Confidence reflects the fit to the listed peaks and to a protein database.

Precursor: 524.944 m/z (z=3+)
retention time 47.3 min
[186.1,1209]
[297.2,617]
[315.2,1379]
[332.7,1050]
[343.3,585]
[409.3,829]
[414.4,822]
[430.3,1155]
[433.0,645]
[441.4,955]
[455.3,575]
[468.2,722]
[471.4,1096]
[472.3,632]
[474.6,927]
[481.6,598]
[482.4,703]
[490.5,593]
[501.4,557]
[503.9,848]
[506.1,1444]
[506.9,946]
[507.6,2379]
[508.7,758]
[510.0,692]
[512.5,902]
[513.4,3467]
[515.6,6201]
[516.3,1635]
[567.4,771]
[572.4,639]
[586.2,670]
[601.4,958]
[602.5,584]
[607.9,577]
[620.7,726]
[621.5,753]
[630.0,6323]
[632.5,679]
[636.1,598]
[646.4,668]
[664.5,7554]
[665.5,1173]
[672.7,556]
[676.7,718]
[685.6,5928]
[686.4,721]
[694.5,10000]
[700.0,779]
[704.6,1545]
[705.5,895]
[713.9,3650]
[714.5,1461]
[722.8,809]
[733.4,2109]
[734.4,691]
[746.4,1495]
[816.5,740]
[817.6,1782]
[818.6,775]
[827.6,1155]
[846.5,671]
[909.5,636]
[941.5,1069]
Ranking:
  GKEGFINYPHSPVK (prob. 0.99)
Modified residues: none; Cleavages seen: 11 of 13; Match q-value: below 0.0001; Protein: Acetate kinase (ackA, A6QHP5); Location: 364-377; Neutral mass: 1571.810 Da
Fragment ions:
[186.1,1209] b2
[297.2,617] b3-H2O
[315.2,1379] b3
[332.7,1050] y6 2+
[343.3,585] y3
[409.3,829] ?
[414.4,822] y7 2+
[430.3,1155] y4
[433.0,645] ?
[441.4,955] ?
[455.3,575] b8 2+
[468.2,722] ?
[471.4,1096] y8 2+
[472.3,632] ?
[474.6,927] ?
[481.6,598] ?
[482.4,703] ?
[490.5,593] ?
[501.4,557] ?
[503.9,848] b9 2+
[506.1,1444] y13 3+
[506.9,946] ?
[507.6,2379] ?
[508.7,758] ?
[510.0,692] ?
[512.5,902] ?
[513.4,3467] ?
[515.6,6201] ?
[516.3,1635] ?
[567.4,771] y5
[572.4,639] b10 2+
[586.2,670] ?
[601.4,958] y10 2+
[602.5,584] ?
[607.9,577] ?
[620.7,726] ?
[621.5,753] ?
[630.0,6323] y11 2+
[632.5,679] b6
[636.1,598] ?
[646.4,668] y6-H2O
[664.5,7554] y6 or b12 2+
[665.5,1173] ?
[672.7,556] ?
[676.7,718] ?
[685.6,5928] y12-H2O 2+
[686.4,721] ?
[694.5,10000] y12 2+
[700.0,779] ?
[704.6,1545] ?
[705.5,895] ?
[713.9,3650] b13 2+
[714.5,1461] ?
[722.8,809] ?
[733.4,2109] ?
[734.4,691] ?
[746.4,1495] b7
[816.5,740] ?
[817.6,1782] ?
[818.6,775] ?
[827.6,1155] y7
[846.5,671] ?
[909.5,636] b8
[941.5,1069] y8

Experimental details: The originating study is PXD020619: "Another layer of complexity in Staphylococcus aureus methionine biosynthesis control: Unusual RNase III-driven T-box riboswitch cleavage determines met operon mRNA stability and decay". Source organism: Staphylococcus aureus subsp. aureus str. Newman. Cleavage enzyme: trypsin. Tandem mass spectra were obtained by CID. MS2 resolution: low (0.5 m/z tolerance).